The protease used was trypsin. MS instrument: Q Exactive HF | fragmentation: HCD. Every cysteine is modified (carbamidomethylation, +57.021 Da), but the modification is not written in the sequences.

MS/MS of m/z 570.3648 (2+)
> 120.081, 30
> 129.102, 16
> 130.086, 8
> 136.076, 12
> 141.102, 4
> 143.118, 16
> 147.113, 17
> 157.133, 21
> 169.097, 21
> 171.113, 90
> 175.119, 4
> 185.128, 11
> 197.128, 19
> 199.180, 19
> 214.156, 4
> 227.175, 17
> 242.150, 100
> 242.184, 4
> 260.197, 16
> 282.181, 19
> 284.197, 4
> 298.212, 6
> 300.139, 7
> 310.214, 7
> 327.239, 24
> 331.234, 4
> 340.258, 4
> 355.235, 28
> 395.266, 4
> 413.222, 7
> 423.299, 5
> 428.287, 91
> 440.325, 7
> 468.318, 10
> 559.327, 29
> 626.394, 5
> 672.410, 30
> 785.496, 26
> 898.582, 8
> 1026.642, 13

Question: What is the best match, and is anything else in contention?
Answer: IGALLLMPALK (0.99)

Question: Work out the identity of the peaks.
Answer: 129.102 -> y1-H2O, 130.086 -> y1-NH3, 141.102 -> int(PA-CO), 143.118 -> a2, 147.113 -> y1, 157.133 -> int(AL-CO), 169.097 -> int(PA), 171.113 -> b2, 185.128 -> int(AL), 199.180 -> int(LL-CO), 214.156 -> a3, 227.175 -> int(LL), 242.150 -> b3, 242.184 -> y2-H2O, 260.197 -> y2, 282.181 -> int(PAL), 298.212 -> int(ALL), 300.139 -> int(MPA), 327.239 -> a4, 331.234 -> y3, 340.258 -> int(LLL), 355.235 -> b4, 413.222 -> int(LMPA), 428.287 -> y4, 440.325 -> a5, 468.318 -> b5, 559.327 -> y5, 672.410 -> y6, 785.496 -> y7, 898.582 -> y8, 1026.642 -> y10

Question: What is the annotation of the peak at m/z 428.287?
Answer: At m/z 428.287 the ion is y4, which denotes the last 4 residues (PALK), charge 1+.

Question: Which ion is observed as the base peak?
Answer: At m/z 242.150: b3, corresponding to the first 3 residues (IGA), charge 1+.